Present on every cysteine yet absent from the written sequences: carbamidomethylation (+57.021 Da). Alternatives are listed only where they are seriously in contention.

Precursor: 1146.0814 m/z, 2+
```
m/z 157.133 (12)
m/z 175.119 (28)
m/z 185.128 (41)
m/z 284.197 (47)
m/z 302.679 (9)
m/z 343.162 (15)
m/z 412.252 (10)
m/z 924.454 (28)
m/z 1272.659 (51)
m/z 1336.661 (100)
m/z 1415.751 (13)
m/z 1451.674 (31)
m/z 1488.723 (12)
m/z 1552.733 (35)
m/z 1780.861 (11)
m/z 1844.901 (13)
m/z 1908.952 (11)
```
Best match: ALVVGADLTDPESVAAM[Oxidation]FEAIR
Confidence in the match: 90%
Mods: oxidation on M17 | Precursor mass error: -1.4 ppm | Matched intensity: 88% | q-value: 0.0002 | Residues the ladder does not order: A1-L2, V4-A6, D7-L8, P11-V14, A15-I21
Identified fragments: 157.133 = a2, 175.119 = y1, 185.128 = b2, 284.197 = b3, 343.162 = int. VGAD, 924.454 = y8, 1272.659 = y12-CH4SO, 1336.661 = y12, 1451.674 = y13, 1552.733 = y14, 1780.861 = y16, 1844.901 = y18-CH4SO

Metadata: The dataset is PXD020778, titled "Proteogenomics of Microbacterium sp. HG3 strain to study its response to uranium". The analysed material came from Microbacterium sp. The digest was prepared with trypsin. Instrument of acquisition: Q Exactive HF.